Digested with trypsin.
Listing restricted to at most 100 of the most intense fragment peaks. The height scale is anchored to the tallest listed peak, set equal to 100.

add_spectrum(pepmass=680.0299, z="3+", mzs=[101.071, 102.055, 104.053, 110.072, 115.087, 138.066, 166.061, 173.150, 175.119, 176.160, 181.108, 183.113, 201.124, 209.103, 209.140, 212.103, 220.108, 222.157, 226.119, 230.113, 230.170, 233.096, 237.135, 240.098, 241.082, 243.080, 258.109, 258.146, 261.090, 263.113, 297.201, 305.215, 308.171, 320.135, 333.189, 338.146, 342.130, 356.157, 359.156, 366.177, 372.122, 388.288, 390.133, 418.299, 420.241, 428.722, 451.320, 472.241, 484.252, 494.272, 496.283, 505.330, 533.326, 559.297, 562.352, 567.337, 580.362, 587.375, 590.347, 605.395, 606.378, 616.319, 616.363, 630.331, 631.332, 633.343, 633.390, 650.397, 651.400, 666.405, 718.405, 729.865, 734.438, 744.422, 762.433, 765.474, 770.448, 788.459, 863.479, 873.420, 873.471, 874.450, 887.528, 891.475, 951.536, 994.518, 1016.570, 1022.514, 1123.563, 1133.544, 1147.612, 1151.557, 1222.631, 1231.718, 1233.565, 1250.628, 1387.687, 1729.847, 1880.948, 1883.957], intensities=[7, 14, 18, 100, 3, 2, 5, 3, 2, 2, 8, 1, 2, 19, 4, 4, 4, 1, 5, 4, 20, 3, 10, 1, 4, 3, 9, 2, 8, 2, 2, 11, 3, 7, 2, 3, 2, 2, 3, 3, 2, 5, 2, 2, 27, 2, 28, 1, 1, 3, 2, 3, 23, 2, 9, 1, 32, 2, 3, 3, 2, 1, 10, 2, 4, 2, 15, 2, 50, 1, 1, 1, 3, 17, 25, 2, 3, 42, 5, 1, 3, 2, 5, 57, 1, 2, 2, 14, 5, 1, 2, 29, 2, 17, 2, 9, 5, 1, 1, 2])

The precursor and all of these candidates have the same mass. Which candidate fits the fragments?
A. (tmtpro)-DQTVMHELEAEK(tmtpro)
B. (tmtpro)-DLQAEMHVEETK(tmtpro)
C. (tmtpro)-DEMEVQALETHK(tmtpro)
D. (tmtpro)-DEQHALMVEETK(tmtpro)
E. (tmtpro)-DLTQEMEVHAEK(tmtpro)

Chosen: E ((tmtpro)-DLTQEMEVHAEK(tmtpro)). b and y ions matched in the spectrum: 6 for A, 3 for B, 2 for C, 2 for D and 16 for E.

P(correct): 99%
Peak labels:
110.07	imm. H
891.48	b5
651.40	y3
788.46	y4
580.36	y2
1151.56	b7
451.32	y1
420.24	b1
762.43	b4
533.33	b2
209.10	HA internal
104.05	imm. M
744.42	b4-H2O
633.39	y3-H2O
1022.51	b6
102.06	imm. E
305.22	intact tag
616.36	b3-H2O
237.14	VH internal
258.11	QE internal
562.35	y2-H2O
1250.63	b8
261.09	EM internal
181.11	HA-CO internal
320.14	HAE-H2O internal
101.07	imm. Q
1123.56	a7
863.48	a5
887.53	y5
1387.69	b9
230.11	TQ internal
209.14	VH-CO internal
212.10	TQ-H2O internal
338.15	HAE internal
366.18	EVH internal
308.17	VHA internal
359.16	TQE internal
243.08	EM-H2O internal
770.45	y4-H2O
505.33	a2
233.10	EM-CO internal
734.44	a4
873.47	b5-H2O
1016.57	y6
994.52	a6
874.45	b5-NH3
372.12	EME-H2O internal
606.38	a3
390.13	EME internal
1222.63	a8
1147.61	y7
240.10	QE-H2O internal
1133.54	b7-H2O
729.87	b10++
472.24	LTQE internal